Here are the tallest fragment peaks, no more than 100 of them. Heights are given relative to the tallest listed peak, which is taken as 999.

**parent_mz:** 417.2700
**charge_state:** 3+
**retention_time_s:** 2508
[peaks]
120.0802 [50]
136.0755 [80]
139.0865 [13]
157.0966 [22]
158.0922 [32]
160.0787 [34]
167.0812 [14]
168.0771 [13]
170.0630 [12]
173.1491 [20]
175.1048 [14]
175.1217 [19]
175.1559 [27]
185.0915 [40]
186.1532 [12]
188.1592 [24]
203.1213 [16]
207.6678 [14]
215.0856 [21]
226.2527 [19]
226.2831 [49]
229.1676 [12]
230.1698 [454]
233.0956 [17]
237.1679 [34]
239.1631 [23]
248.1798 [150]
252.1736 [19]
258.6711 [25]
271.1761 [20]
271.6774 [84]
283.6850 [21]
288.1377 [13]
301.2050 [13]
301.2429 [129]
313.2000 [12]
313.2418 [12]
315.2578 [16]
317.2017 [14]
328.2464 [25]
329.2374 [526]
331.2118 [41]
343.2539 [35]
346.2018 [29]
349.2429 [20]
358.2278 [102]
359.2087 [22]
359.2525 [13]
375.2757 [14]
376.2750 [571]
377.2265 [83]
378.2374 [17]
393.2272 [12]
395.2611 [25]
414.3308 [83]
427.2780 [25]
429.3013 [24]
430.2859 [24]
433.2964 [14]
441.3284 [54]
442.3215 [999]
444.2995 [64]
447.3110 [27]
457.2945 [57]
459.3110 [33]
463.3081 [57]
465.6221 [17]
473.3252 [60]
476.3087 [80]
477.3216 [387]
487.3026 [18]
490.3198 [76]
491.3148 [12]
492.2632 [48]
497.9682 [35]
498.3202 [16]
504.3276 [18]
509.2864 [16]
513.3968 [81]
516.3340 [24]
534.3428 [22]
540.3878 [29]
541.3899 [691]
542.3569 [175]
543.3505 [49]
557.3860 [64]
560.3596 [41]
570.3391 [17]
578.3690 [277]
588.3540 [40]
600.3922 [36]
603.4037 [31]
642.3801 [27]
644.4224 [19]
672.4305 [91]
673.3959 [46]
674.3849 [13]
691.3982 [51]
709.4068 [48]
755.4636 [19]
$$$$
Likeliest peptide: (tmt)-VIVMTTK(tmt) (near certain)
Mods: a TMT 6/10/11-plex tag on the N-terminus and a TMT 6/10/11-plex tag on K7
Precursor mass error: +0.0 ppm
Intensity explained: 63%
Bond coverage: 6 of 6
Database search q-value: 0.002
Protein match: Tyrosine-protein phosphatase non-receptor type 11 (PTPN11, Q06124)
Location: 352-358
Organism: Homo sapiens
Residues whose order the peaks leave open: none
Peaks accounted for:
| m/z | ion |
|---|---|
| 215.09 | int MT-H2O |
| 230.17 | intact tag |
| 233.10 | int MT |
| 239.16 | y2++ |
| 301.24 | a1+ |
| 329.24 | b1+ |
| 346.20 | y4-H2O++ |
| 376.28 | y1+ |
| 414.33 | a2+ |
| 442.32 | b2+ |
| 459.31 | y2-H2O+ |
| 477.32 | y2+ |
| 513.40 | a3+ |
| 541.39 | b3+ |
| 560.36 | y3-H2O+ |
| 578.37 | y3+ |
| 672.43 | b4+ |
| 691.40 | y4-H2O+ |
| 709.41 | y4+ |
| 755.46 | b5-H2O+ |

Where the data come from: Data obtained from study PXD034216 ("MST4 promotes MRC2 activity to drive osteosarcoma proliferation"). In terms of species, the sample is from Homo sapiens. Sample conditions: strain: SaOS-2; material: osteosarcoma cells; tmt mix: MST4 overexpression and empty vector control, three replicates each. Digestion enzyme: trypsin. Mass spectrometer: Orbitrap Fusion. Fragmentation method: HCD.